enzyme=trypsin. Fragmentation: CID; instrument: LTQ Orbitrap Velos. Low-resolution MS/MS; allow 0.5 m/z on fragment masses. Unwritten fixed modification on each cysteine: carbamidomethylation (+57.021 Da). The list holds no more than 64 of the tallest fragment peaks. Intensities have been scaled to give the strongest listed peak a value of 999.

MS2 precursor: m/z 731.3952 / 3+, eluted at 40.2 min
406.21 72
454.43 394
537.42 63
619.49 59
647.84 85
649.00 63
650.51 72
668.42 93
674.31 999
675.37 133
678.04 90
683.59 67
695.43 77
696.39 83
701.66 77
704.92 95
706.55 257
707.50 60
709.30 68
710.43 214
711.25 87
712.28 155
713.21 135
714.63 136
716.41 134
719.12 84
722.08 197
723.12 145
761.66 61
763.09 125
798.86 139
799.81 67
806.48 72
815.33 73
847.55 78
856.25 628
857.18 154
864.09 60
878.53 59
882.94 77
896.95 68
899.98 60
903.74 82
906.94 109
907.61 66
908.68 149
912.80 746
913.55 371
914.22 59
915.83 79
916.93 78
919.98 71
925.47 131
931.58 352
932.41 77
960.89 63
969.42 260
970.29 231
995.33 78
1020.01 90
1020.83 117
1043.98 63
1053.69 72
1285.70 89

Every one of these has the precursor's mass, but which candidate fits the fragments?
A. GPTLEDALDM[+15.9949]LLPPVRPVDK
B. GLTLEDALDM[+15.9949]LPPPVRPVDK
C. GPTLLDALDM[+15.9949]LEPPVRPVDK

Which one? C, GPTLLDALDM[+15.9949]LEPPVRPVDK. The counts of b and y ions that match are 11 for A, 7 for B and 17 for C.

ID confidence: high
Interpreted peaks: 454.43 -> y8++, 668.42 -> b7+, 695.43 -> y6-H2O+, 696.39 -> y6-NH3+, 706.55 -> y12++, 763.09 -> y13++, 798.86 -> y14++, 856.25 -> y15++, 878.53 -> b9-H2O+, 912.80 -> y16++, 969.42 -> y17++, 1020.01 -> y18++, 1285.70 -> b12+